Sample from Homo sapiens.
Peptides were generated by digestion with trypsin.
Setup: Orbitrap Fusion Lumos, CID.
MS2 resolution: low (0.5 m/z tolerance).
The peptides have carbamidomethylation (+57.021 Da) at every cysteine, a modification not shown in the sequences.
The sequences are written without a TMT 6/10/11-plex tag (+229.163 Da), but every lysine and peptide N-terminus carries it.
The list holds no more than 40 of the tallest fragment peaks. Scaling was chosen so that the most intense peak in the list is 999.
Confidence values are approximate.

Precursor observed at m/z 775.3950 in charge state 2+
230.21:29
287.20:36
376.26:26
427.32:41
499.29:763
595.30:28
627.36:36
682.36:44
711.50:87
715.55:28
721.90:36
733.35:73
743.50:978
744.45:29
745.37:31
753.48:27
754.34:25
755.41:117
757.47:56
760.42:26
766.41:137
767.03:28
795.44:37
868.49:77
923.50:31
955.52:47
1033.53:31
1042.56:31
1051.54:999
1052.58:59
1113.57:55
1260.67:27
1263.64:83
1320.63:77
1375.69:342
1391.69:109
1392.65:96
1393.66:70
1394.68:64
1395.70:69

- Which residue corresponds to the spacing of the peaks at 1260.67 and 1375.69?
  Observed 115.02, residue mass 115.03, matched to aspartate (D).

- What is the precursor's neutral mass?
  1548.775 Da; that is (m/z − 1.00728) times 2.

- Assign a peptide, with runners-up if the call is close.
  GPDGAQLSSAFDR, near certain

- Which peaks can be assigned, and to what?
  - 287.20: b1
- 499.29: b3
- 595.30: y5
- 627.36: b5
- 682.36: y6
- 755.41: b6
- 766.41: precursor-H2O^2
- 795.44: y7
- 868.49: b7
- 923.50: y8
- 955.52: b8
- 1033.53: y10-H2O
- 1042.56: b9
- 1051.54: y10
- 1052.58: y10+i
- 1113.57: b10
- 1260.67: b11
- 1263.64: y12
- 1375.69: b12

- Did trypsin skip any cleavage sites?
  There are none.

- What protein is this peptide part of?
  Regulator of telomere elongation helicase 1 (RTEL1, Q9NZ71), residues 519 to 531.

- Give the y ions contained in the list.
  y5, y6, y7, y8, y10 and y12.